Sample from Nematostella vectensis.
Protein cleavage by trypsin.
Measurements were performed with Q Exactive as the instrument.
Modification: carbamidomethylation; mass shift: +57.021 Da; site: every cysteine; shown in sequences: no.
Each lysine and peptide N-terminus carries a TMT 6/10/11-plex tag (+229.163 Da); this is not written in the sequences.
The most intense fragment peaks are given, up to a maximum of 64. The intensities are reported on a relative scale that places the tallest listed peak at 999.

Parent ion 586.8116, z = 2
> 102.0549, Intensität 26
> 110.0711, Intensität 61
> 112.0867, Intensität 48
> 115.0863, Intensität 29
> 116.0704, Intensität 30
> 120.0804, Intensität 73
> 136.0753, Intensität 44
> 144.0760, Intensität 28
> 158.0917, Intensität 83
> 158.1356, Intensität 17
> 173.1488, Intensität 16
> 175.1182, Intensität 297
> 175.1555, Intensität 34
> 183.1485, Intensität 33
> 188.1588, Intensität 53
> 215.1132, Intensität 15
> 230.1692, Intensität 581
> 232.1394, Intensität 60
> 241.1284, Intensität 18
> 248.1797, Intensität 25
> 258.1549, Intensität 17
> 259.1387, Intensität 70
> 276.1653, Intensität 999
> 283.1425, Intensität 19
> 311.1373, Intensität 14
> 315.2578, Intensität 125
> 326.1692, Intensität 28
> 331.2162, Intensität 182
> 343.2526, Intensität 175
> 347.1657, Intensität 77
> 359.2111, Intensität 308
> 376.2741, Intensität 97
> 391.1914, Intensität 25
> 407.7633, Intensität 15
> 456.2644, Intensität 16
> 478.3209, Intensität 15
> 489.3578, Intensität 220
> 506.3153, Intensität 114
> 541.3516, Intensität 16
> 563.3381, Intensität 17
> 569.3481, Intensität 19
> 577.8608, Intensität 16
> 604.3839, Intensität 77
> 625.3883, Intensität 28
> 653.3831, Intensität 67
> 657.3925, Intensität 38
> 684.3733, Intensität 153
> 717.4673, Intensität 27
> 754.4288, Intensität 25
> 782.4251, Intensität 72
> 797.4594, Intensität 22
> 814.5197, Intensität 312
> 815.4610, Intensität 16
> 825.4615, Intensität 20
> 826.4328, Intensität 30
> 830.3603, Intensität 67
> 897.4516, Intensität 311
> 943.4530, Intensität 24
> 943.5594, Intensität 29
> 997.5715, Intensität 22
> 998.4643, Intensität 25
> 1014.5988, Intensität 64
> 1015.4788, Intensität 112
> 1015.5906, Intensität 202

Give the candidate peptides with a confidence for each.
IYFEDTR - 0.99

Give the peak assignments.
y1 +R: 175.12
y2 +T: 276.17
y3 +D: 391.19
y6 +YFE: 830.36
b1 +I: 343.25
b2 +Y: 506.32
b3 +F: 653.38
b4 +E: 782.43
b5 +D: 897.45
y1-17: 158.09
y2-18: 258.15
y2-17: 259.14
a1: 315.26
a2: 478.32
a3: 625.39
a4: 754.43
internal YF-28: 283.14
internal YF: 311.14
imm(E): 102.05
imm(R-17): 112.09
imm(F): 120.08
imm(Y): 136.08
cleaved tag: 230.17

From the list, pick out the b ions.
b1, b2, b3, b4 and b5.

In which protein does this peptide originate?
MACPF domain-containing protein (NEMVEDRAFT_v1g211816, A7SG86), residues 75 to 81.

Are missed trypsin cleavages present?
None were missed.